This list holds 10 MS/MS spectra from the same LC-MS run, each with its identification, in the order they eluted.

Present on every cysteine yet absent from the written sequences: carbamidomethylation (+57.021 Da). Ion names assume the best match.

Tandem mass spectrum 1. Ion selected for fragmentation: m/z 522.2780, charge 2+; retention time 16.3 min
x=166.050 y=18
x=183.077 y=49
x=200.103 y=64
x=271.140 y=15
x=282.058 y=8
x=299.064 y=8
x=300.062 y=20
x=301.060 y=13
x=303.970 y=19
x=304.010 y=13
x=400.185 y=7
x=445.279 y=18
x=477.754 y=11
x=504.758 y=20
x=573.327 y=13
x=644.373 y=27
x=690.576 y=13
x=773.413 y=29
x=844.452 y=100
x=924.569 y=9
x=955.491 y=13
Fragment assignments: 844.452 = y8, 200.103 = b2, 183.077 = b2-NH3, 773.413 = y7, 644.373 = y6, 445.279 = y4, 271.140 = b3, 955.491 = y9-NH3, 477.754 = y9-H2O(2+), 400.185 = b4
Interpretation: AQAEAQAQVK 99%
Molecular formula: C43H74N14O16
Theoretical neutral mass: 1042.5407 Da

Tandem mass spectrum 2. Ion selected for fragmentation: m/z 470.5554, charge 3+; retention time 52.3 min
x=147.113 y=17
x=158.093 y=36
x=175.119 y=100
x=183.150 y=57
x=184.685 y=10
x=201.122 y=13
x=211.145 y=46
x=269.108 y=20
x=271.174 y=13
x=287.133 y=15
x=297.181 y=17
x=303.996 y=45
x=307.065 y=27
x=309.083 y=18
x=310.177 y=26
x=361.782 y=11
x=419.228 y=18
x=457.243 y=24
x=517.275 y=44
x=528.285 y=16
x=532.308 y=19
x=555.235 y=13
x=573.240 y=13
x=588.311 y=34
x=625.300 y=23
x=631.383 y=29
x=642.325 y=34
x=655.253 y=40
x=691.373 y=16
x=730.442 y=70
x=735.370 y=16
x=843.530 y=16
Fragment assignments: 655.253 = b6, 642.325 = y5, 310.177 = y2, 457.243 = y3, 625.300 = y5-NH3, 269.108 = b2, 147.113 = y1, 528.285 = y4
Interpretation: MHAEEGLNAFYK 99%
Molecular formula: C63H92N16O19S
Theoretical neutral mass: 1408.6445 Da

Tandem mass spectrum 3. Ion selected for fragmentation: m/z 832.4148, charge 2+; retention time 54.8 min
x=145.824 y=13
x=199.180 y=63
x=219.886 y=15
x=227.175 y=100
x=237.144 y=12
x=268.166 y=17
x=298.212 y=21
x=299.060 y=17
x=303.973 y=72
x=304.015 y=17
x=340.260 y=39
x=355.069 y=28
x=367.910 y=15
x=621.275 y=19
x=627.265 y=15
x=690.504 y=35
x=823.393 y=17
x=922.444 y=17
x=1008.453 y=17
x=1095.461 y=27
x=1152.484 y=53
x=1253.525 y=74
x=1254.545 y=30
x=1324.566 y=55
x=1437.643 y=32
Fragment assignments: 227.175 = b2, 1253.525 = y11, 199.180 = a2, 1324.566 = y12, 1152.484 = y10, 340.260 = b3, 1437.643 = y13, 1095.461 = y9, 298.212 = internal LLA, 621.275 = y5, 823.393 = p-H2O(2+), 627.265 = y11(2+)
Interpretation: LLLATGSMQQTDEEK 90%
Molecular formula: C69H118N18O27S
Theoretical neutral mass: 1662.8135 Da

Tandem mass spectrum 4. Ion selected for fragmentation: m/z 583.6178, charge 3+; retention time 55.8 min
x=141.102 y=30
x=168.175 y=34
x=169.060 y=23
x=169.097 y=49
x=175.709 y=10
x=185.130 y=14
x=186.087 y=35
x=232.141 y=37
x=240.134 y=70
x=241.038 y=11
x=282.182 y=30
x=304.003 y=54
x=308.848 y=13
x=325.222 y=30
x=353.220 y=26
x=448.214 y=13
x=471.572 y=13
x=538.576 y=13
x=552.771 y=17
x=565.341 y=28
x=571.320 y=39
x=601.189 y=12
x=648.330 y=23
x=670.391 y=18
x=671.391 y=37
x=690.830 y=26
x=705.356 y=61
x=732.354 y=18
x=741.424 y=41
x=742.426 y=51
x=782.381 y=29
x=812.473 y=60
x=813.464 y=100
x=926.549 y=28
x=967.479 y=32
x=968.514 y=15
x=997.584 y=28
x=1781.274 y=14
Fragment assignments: 705.356 = y7, 232.141 = y2, 186.087 = b2, 967.479 = y9, 782.381 = y14(2+), 169.060 = b2-NH3, 648.330 = y6, 552.771 = y10(2+), 448.214 = y4
Interpretation: GQTCVVHYVGSLTDGR 90%
Molecular formula: C73H117N23O25S
Theoretical neutral mass: 1747.8312 Da

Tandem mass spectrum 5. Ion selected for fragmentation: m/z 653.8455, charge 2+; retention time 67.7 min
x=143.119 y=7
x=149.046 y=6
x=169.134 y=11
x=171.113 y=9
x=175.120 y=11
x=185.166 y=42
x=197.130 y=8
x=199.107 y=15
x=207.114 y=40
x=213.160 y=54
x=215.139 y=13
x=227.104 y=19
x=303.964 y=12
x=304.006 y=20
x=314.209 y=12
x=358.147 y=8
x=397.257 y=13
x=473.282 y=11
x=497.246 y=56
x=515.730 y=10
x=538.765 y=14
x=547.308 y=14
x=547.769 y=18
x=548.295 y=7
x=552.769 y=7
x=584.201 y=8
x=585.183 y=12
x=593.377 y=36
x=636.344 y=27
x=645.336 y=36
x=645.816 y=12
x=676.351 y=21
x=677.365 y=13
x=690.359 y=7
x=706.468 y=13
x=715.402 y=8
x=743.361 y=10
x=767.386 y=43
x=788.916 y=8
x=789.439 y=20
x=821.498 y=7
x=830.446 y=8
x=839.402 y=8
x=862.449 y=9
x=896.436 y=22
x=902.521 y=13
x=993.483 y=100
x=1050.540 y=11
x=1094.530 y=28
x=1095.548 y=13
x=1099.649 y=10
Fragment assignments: 993.483 = y8, 497.246 = y8(2+), 213.160 = b2, 767.386 = y6, 185.166 = a2, 645.336 = p-NH3(2+), 1094.530 = y9, 636.344 = y5, 896.436 = y7, 227.104 = internal PE, 547.769 = y9(2+), 199.107 = internal TP, 538.765 = y9-H2O(2+), 215.139 = internal LT, 314.209 = b3, 473.282 = y4, 175.120 = y1, 171.113 = internal TP-CO, 197.130 = internal LT-H2O
Interpretation: VLTPEMYANLR 99%
Molecular formula: C58H95N15O17S
Theoretical neutral mass: 1305.6751 Da

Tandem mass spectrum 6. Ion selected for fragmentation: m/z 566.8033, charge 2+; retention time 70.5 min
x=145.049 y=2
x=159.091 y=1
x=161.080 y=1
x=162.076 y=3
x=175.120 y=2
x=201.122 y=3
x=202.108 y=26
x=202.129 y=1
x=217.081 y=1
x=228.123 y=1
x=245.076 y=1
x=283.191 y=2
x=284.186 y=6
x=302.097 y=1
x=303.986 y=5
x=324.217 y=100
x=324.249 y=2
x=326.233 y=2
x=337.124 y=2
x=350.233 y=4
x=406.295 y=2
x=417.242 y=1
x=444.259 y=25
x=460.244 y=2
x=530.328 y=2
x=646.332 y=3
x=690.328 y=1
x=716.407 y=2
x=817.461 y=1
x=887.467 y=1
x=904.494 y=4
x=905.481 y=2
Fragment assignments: 904.494 = y7, 201.122 = a2, 716.407 = y5, 530.328 = y4, 175.120 = y1, 887.467 = y7-NH3, 159.091 = immonium W, 417.242 = y3, 817.461 = y6
Interpretation: EVSTWILER 90%
Molecular formula: C51H81N13O16
Theoretical neutral mass: 1131.5924 Da

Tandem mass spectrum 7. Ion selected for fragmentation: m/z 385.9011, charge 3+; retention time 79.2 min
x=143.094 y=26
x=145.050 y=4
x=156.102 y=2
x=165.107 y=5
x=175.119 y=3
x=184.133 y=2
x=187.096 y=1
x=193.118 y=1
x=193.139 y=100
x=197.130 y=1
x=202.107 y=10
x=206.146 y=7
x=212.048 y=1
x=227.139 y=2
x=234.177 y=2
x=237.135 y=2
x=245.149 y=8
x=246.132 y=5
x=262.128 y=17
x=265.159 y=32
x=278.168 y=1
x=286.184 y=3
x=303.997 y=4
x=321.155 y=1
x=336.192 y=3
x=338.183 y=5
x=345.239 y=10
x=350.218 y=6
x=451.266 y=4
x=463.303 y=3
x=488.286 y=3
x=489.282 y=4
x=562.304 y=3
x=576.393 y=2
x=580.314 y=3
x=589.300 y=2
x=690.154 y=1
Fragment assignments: 350.218 = b3, 338.183 = y2, 451.266 = y3, 463.303 = b4, 562.304 = y4-H2O, 175.119 = y1, 580.314 = y4, 237.135 = b2, 321.155 = y2-NH3
Interpretation: VHLLLELYR 90%
Molecular formula: C55H90N14O13
Theoretical neutral mass: 1154.6812 Da

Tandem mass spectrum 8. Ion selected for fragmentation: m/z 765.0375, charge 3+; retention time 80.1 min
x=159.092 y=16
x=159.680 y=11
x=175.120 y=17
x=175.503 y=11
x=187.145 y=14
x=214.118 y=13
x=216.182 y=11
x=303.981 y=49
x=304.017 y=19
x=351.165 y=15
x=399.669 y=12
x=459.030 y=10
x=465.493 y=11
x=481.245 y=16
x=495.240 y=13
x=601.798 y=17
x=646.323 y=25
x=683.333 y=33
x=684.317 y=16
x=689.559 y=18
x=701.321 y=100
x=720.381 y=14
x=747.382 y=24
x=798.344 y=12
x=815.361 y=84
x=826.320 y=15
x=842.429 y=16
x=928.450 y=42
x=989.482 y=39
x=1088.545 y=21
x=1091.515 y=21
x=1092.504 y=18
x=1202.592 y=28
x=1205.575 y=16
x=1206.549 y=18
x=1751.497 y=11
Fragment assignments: 701.321 = y6, 815.361 = y7, 928.450 = y8, 989.482 = b10, 683.333 = b13(2+), 1202.592 = b12, 1091.515 = y9, 1088.545 = b11, 601.798 = b12(2+), 175.120 = y1, 842.429 = b9, 1205.575 = y10, 351.165 = y6(2+), 495.240 = b10(2+), 214.118 = internal VN, 798.344 = y7-NH3, 399.669 = y7-NH3(2+)
Interpretation: VAGHSLGYGFVNYLNPNDAER 90%
Molecular formula: C102H149N29O32
Theoretical neutral mass: 2292.0923 Da

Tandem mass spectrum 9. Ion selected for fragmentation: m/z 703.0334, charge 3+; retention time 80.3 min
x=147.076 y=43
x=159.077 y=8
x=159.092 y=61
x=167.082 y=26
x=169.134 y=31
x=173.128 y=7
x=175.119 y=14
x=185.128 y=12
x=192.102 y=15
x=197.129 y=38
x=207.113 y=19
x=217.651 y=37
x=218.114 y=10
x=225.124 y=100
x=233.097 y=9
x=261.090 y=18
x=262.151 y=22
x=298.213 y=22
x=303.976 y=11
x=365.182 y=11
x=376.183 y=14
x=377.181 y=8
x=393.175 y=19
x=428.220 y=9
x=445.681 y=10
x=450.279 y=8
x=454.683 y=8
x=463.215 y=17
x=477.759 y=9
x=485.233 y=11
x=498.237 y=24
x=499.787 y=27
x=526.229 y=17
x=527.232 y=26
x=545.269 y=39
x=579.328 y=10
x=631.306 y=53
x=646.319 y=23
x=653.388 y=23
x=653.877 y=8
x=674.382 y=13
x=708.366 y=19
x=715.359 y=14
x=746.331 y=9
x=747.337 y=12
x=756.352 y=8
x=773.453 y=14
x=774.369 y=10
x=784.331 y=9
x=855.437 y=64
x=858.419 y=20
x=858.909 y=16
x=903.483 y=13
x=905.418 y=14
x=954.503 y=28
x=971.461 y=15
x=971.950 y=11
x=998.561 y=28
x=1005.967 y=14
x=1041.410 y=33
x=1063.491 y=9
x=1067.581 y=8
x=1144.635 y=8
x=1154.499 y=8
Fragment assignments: 998.561 = y9, 499.787 = y9(2+), 653.388 = y12(2+), 773.453 = y7, 175.119 = y1, 674.382 = y6, 579.328 = y16(3+), 784.331 = b7-H2O
Interpretation: SHM(ox)DITTPPLPQVSAEVLR 90%
Molecular formula: C91H151N25O30S
Theoretical neutral mass: 2106.0779 Da
Likely interfering peptide: LALVSDADSVASAMQTPADSR, charge 3, m/z 702.35; its peaks: 185.128 = b2, 262.151 = y2, 298.213 = b3, 545.269 = y5, 646.319 = y6, 774.369 = y7, 905.418 = y8, 1063.491 = y10

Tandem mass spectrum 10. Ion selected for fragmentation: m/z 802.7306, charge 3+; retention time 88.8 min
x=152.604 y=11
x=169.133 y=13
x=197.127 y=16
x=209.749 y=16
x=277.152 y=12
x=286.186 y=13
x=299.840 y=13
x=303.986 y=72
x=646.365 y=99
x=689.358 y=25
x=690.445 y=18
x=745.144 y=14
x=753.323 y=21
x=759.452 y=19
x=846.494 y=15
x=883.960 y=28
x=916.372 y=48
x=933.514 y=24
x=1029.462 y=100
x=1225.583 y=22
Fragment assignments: 1029.462 = b9, 646.365 = y5, 916.372 = b8, 689.358 = y12(2+), 933.514 = y8, 1225.583 = b11, 753.323 = b7, 759.452 = y6, 197.127 = internal PV, 846.494 = y7, 169.133 = internal PV-CO, 277.152 = internal LY
Interpretation: HDGDQSLYIPVTM(ox)SSIPVFQR 90%
Molecular formula: C106H164N28O34S
Theoretical neutral mass: 2405.1685 Da

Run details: Biological source: Danio rerio. Sample details: material: photoreceptor outer segments (retina); genotype: bbs1 knockout; time: adult, 5 months; extract: sucrose gradient enriched outer segments. The proteins underwent trypsin digestion. Instrument used: Q Exactive HF. Fragmentation used: HCD.